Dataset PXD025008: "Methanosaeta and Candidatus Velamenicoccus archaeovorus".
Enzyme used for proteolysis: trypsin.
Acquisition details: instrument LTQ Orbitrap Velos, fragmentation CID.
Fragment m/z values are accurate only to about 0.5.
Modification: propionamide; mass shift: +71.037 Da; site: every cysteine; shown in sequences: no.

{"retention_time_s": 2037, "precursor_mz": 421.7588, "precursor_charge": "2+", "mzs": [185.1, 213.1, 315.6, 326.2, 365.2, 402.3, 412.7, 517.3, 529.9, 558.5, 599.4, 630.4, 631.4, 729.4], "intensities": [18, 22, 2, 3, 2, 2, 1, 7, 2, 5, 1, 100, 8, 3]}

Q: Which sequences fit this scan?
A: IVLDNIR (0.99)

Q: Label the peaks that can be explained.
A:
402.3: y3
517.3: y4
630.4: y5
315.6: y5²⁺
729.4: y6
213.1: b2
326.2: b3
185.1: a2
631.4: y5 M+1

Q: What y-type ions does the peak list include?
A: y3, y4, y5 and y6.

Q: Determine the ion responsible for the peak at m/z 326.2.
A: m/z 326.2 = b3; the first 3 residues (IVL), charge 1+.